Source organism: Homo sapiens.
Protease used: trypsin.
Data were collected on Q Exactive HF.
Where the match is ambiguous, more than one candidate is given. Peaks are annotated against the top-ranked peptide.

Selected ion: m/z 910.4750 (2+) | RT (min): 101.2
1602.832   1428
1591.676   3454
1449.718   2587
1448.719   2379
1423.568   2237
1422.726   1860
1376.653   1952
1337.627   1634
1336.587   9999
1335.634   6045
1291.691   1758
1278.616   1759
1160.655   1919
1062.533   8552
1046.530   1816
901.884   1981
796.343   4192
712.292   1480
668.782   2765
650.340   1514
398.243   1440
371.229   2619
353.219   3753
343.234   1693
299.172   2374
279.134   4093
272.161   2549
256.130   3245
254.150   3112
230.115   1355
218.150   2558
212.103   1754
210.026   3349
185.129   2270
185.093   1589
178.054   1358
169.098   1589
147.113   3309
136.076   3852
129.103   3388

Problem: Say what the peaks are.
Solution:
m/z 129.103: y1-H2O
m/z 136.076: immonium Y
m/z 147.113: y1
m/z 185.129: b2
m/z 218.150: y2
m/z 299.172: b3
m/z 398.243: b4
m/z 1160.655: y10
m/z 1291.691: y11
m/z 1376.653: b12
m/z 1422.726: y12
m/z 1602.832: b14

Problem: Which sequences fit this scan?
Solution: LANVMMGPYRQDLLAK
Confidence in the match: 0.90

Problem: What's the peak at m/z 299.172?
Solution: m/z 299.172: b3, the first 3 residues (LAN), charge 1+.

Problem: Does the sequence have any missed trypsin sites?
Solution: Missed after R10; count 1.

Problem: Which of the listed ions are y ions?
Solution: y1, y2, y10, y11 and y12.

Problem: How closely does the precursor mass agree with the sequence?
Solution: The m/z calculates to 910.4815, so the error is -7.1 ppm.